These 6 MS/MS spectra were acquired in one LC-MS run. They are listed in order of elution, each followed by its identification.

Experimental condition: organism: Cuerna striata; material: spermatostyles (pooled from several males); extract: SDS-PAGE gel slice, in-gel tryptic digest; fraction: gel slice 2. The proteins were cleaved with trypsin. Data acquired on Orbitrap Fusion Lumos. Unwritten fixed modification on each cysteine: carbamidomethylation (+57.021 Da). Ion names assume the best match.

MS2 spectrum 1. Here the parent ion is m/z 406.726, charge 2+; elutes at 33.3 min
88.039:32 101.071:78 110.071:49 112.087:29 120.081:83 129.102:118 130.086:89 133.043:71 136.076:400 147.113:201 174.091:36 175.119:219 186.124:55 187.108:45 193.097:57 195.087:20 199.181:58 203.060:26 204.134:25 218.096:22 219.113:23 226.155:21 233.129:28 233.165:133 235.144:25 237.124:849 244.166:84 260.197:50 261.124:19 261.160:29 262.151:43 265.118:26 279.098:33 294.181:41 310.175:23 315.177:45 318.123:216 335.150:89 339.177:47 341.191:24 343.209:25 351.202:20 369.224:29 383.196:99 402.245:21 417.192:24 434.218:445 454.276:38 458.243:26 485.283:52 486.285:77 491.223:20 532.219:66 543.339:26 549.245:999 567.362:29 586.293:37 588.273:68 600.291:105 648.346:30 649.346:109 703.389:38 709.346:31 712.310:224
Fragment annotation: [(110.071, "imm H"), (129.102, "y1-H2O"), (130.086, "y1-NH3"), (147.113, "y1"), (218.096, "a2"), (341.191, "y3"), (454.276, "y4"), (567.362, "y5")]
Plausible peptides:
1. NMILGHK - strong
Modifications: none
Cleavages seen: 4 of 6
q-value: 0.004
Stretches of unproven order: N1-M2, G5-H6

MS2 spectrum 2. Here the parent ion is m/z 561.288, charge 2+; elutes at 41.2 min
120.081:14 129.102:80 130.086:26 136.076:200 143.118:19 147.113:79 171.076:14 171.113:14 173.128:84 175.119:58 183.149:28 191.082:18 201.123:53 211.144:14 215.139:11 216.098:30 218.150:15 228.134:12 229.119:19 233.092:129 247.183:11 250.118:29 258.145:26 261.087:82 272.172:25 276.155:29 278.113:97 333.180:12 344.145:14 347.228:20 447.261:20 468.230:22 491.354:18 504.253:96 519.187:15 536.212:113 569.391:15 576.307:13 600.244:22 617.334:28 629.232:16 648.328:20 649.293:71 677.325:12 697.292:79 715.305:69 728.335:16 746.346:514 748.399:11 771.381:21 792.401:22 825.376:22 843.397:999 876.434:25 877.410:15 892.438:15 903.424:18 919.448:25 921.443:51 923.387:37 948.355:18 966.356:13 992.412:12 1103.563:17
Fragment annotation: [(129.102, "y1-H2O"), (130.086, "y1-NH3"), (147.113, "y1"), (173.128, "a2"), (201.123, "b2"), (347.228, "y3"), (792.401, "y8"), (903.424, "y9-H2O"), (921.443, "y9")]
Plausible peptides:
1. TVESDGSVLSK - strong
Modifications: none
Cleavages seen: 4 of 10
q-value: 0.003
Stretches of unproven order: T1-V2, S4-V8, L9-S10
Further peaks fit a co-eluting peptide: YNPPINCDK, 2+, precursor 560.76. Ions: b2 278.113, y4 536.212, y5 649.293, y6 746.346, y7 843.397

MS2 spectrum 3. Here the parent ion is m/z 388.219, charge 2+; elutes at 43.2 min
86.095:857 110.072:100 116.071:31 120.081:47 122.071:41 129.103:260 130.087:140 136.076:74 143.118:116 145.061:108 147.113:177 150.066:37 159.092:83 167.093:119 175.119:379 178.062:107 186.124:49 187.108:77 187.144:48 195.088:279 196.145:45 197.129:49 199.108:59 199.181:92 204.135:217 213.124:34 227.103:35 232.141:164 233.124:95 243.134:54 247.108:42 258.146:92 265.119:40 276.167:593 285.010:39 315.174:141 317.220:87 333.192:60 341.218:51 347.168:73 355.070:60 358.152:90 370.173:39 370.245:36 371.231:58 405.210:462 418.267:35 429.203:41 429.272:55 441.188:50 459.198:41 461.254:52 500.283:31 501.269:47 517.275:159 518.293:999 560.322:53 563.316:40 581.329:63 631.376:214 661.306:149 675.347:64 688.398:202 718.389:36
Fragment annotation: [(86.095, "imm L/I"), (145.061, "b2"), (175.119, "y1"), (243.134, "internal-LE"), (258.146, "b3"), (276.167, "y2"), (371.231, "b4"), (405.210, "y3"), (500.283, "y4-H2O"), (501.269, "y4-NH3"), (518.293, "y4"), (631.376, "y5"), (688.398, "y6")]
Plausible peptides:
1. SGLLETR - very strong
Modifications: none
Cleavages seen: 6 of 6
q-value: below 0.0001
Stretches of unproven order: none
Further peaks fit a co-eluting peptide: GHYTIGK, 2+, precursor 388.21. Ions: y1 147.113, b2 195.088, y2 204.135, y3 317.220, b3 358.152, y4 418.267, b4 459.198, y5 581.329, y6 718.389

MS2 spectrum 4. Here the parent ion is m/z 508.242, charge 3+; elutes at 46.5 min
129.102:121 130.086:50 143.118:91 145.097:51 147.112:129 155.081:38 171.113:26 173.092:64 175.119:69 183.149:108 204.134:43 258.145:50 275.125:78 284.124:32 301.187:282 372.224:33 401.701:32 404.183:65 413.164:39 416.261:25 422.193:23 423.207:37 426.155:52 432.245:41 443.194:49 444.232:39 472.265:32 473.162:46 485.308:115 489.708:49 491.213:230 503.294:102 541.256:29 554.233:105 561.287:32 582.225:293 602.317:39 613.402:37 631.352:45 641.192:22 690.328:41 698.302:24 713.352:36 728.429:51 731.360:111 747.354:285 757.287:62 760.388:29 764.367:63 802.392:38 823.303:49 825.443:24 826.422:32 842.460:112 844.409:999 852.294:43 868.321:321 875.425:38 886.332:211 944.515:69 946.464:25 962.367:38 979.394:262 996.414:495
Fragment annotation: [(145.097, "a2"), (155.081, "b2-H2O"), (173.092, "b2"), (175.119, "y1"), (416.261, "y3"), (503.294, "y4"), (631.352, "y5"), (760.388, "y6"), (875.425, "y7"), (946.464, "y8")]
Plausible peptides:
1. ATTTAMADEQSLQR - strong
Modifications: none
Cleavages seen: 8 of 13
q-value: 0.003
Stretches of unproven order: A1-T2, T3-M6, L12-Q13

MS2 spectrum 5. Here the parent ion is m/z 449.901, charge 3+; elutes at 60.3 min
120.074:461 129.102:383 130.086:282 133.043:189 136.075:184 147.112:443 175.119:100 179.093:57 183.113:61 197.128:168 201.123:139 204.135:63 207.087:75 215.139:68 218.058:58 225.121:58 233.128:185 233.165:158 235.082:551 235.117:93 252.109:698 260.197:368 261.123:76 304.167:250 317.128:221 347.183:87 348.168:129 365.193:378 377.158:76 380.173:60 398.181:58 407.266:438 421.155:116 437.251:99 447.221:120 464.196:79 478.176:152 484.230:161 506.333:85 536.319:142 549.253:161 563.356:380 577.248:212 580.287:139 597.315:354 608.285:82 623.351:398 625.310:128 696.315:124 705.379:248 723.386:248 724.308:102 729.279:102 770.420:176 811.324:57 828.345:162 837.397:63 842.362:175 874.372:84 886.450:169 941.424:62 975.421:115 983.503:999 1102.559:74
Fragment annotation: [(129.102, "y1-H2O"), (130.086, "y1-NH3"), (133.043, "imm C(cam)"), (136.075, "imm Y"), (147.112, "y1"), (204.135, "y3 2+"), (260.197, "y2"), (304.167, "internal-GVF"), (317.128, "internal-CGV"), (347.183, "b3-H2O"), (348.168, "b3-NH3"), (365.193, "b3"), (398.181, "internal-HPY"), (407.266, "y3"), (421.155, "internal-PYC"), (464.196, "internal-CGVF"), (478.176, "internal-PYCG"), (506.333, "y4"), (563.356, "y5"), (577.248, "internal-PYCGV"), (597.315, "a5"), (608.285, "b5-NH3"), (625.310, "b5"), (723.386, "y6"), (724.308, "internal-PYCGVF"), (842.362, "b7"), (886.450, "y7"), (941.424, "b8"), (983.503, "y8")]
Plausible peptides:
1. LNHPYCGVFLK - very strong
Modifications: only the fixed ones
Cleavages seen: 8 of 10
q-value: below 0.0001
Stretches of unproven order: L1-H3

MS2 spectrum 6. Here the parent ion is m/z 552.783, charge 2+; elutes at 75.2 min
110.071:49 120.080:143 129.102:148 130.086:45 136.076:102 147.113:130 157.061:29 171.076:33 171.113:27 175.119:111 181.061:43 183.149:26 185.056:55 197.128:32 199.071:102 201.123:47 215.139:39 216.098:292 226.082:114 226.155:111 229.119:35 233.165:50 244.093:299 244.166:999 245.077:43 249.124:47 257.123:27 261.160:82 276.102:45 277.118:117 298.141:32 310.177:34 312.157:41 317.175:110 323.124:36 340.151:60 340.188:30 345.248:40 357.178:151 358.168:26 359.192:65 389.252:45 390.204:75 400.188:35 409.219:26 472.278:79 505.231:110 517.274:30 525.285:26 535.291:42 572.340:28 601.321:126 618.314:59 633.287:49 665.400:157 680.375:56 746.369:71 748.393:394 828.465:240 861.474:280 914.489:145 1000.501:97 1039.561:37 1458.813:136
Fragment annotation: [(120.080, "imm F"), (129.102, "y1-H2O"), (130.086, "y1-NH3"), (147.113, "y1"), (201.123, "internal-LD-CO"), (216.098, "a2"), (226.082, "b2-H2O"), (226.155, "y2-H2O"), (229.119, "internal-LD"), (233.165, "internal-LF-CO"), (244.093, "b2"), (244.166, "y2"), (249.124, "internal-FE-CO"), (261.160, "internal-LF"), (277.118, "internal-FE"), (340.151, "b3-NH3"), (357.178, "b3"), (359.192, "y3"), (390.204, "internal-ELF"), (472.278, "y4"), (505.231, "internal-FELD"), (601.321, "y5"), (633.287, "b5"), (746.369, "b6"), (748.393, "y6"), (861.474, "y7")]
Plausible peptides:
1. NELFELDPK - very strong
Modifications: none
Cleavages seen: 7 of 8
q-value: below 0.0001
Stretches of unproven order: N1-E2